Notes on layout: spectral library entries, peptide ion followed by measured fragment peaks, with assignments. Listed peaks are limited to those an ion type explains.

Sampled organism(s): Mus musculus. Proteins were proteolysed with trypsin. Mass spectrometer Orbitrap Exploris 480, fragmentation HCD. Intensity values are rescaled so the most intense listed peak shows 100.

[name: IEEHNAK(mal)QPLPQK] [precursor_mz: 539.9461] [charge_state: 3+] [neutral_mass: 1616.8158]
(693.3986 16) y6-NH3
(623.2799 12) b5
(582.3602 43) y5
(509.2393 6) b4
(485.3115 7) y4
(396.1527 4) int(EEH)
(372.2243 100) y3
(354.2147 5) y3-H2O
(291.6840 6) y5^2
(275.1719 5) y2
(258.1469 5) y2-NH3
(257.1617 4) y2-H2O
(243.1347 5) b2
(225.1240 10) b2-H2O
(215.1386 11) a2
(147.1127 8) y1
(130.0867 4) y1-NH3
(129.1024 8) y1-H2O
(110.0714 10) Imm-H
Conf.: 99%